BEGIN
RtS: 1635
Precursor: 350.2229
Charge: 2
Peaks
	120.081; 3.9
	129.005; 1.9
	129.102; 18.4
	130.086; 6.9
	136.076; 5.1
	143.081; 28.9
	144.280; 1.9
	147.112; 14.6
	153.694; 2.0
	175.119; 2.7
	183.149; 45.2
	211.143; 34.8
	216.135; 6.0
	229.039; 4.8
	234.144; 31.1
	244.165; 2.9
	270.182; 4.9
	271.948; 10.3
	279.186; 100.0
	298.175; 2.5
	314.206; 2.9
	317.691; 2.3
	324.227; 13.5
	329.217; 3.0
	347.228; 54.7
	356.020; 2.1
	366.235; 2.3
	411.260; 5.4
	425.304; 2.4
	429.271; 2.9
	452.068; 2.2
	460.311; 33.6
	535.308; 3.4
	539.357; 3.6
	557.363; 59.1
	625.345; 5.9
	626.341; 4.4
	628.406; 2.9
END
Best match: AAPILSK
Match probability: 0.99
Molecular formula: C32H58N8O9; Theoretical neutral mass: 698.4327 Da; Intensity explained: 88%; Bond coverage: 6 of 6
Ions assigned:
129.102,y(1)-H2O
130.086,y(1)-NH3
143.081,b(2)
147.112,y(1)
183.149,int PI-CO
211.143,int PI
216.135,y(2)-H2O
234.144,y(2)
270.182,y(5)-H2O^2+
279.186,y(5)^2+
314.206,int ILS
324.227,int PIL
329.217,y(3)-H2O
347.228,y(3)
411.260,int PILS
460.311,y(4)
539.357,y(5)-H2O
557.363,y(5)
628.406,y(6)

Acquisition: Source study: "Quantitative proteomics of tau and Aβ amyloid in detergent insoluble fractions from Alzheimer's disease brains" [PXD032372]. Sample species: Homo sapiens. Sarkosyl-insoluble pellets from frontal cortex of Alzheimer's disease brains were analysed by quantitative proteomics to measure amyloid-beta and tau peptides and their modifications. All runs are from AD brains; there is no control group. Sample conditions: material: frontal cortex; clinical group: Alzheimer's disease. The proteins had been digested by trypsin. Fragmentation: HCD; instrument: Orbitrap Eclipse.